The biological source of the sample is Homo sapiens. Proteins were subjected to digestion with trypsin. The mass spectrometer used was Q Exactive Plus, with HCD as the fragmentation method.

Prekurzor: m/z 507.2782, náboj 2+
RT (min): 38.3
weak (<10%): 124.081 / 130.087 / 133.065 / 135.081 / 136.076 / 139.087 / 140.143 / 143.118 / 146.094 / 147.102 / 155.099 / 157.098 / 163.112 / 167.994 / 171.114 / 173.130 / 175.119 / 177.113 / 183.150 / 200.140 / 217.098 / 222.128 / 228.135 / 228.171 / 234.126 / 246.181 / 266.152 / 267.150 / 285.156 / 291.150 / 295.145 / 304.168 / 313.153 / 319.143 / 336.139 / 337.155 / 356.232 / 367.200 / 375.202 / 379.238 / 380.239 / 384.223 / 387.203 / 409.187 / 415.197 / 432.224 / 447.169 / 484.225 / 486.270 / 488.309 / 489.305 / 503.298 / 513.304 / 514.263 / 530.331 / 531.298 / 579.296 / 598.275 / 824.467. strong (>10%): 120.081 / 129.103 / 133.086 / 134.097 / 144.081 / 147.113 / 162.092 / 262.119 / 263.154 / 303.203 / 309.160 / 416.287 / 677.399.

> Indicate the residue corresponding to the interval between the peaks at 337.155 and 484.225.
Gap 147.070: phenylalanine (F), residue mass 147.068.

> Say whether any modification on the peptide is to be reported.
Yes, it has acetylation on the N-terminus.

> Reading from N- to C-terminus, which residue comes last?
Lysine, symbol K.

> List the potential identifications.
[+42.0106]-FFFNLGVK
How sure: fairly high, 90%

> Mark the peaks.
147.113 = y1, 246.181 = y2, 303.203 = y3, 416.287 = y4, 530.331 = y5, 677.399 = y6, 824.467 = y7, 337.155 = b2, 484.225 = b3, 129.103 = y1-H2O, 130.087 = y1-NH3, 228.171 = y2-H2O, 513.304 = y5-NH3, 319.143 = b2-H2O, 162.092 = a1, 309.160 = a2, 143.118 = int. LG-CO, 157.098 = int. GV, 171.114 = int. LG, 200.140 = int. NL-CO, 228.135 = int. NL, 234.126 = int. FN-CO, 262.119 = int. FN, 267.150 = int. FF-CO, 285.156 = int. NLG, 295.145 = int. FF, 375.202 = int. FNL, 384.223 = int. NLGV, 409.187 = int. FFN, 432.224 = int. FNLG, 120.081 = Imm-F

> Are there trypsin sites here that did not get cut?
It has none.

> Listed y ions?
y1, y2, y3, y4, y5, y6 and y7.

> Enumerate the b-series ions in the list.
b2 and b3.